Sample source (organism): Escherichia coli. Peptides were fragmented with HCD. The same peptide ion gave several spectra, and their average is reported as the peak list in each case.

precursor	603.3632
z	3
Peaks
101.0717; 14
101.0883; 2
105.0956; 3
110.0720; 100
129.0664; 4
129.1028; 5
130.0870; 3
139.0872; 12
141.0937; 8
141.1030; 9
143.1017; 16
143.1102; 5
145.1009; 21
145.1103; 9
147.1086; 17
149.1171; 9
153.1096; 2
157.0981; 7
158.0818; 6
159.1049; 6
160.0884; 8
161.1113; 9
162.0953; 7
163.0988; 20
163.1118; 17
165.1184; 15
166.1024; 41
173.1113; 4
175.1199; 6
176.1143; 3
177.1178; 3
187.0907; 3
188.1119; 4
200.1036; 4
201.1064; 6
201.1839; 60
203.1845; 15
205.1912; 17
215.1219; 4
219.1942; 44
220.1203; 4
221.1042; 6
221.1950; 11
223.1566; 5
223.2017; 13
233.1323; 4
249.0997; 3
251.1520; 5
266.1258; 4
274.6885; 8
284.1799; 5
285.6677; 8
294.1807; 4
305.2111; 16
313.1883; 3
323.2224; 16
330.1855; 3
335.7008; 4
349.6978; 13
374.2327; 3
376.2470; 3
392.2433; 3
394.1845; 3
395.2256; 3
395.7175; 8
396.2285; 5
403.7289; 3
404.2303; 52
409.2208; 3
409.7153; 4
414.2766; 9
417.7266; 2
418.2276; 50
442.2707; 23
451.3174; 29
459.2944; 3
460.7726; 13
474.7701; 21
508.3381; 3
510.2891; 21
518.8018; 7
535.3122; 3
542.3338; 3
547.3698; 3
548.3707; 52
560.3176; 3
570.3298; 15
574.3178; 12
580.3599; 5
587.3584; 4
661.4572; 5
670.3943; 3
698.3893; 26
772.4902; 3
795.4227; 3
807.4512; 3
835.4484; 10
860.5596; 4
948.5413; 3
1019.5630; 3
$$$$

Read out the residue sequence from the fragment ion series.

The precursor appears at m/z 603.3632 with charge 3+; its neutral mass is 1807.068 Da.

y ladder as read from the C-terminus, with water plus a proton (19.018) as the base:
y1 451.3174: +432.2996 = K(+304.21)
y2 548.3707: +97.0533 = P
y3 661.4572: +113.0865 = L/I
y5 860.5596: +199.1024 = a gap that could be A + Q
Last y -> MH+ (whole peptide): 947.52 = a stretch that the mass alone does not identify

Beginning at a proton (1.007), read the b ions from the N-terminus:
b1 442.2707: +441.2634 = H with the terminal +304.21
b2 570.3298: +128.0591 = Q
b3 698.3893: +128.0595 = Q
b4 835.4484: +137.0591 = H
b5 948.5413: +113.0929 = L/I
b6 1019.5630: +71.0217 = A

Between the cleavages of b 1019.5630 and y 661.4572, by the precursor mass: 128.06 = Q

matched_peptide = (+304.21)-HQQHLAQLPK(+304.21); calculated_mass = 1807.068 Da. Caveat: nothing in these steps tells L from I.

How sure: 0.99
Explained peaks:
451.3174	y1
548.3707	y2
274.6885	y2 2+
661.4572	y3
860.5596	y5
442.2707	b1
570.3298	b2
285.6677	b2 2+
698.3893	b3
349.6978	b3 2+
835.4484	b4
418.2276	b4 2+
948.5413	b5
474.7701	b5 2+
1019.5630	b6
510.2891	b6 2+
574.3178	b7 2+
772.4902	y4-NH3
409.2208	b4-H2O 2+
409.7153	b4-NH3 2+
414.2766	a1
542.3338	a2
670.3943	a3
807.4512	a4
313.1883	int(LAQ)
394.1845	int(QQH)
101.0717	imm(Q)
110.0720	imm(H)
305.2111	intact tag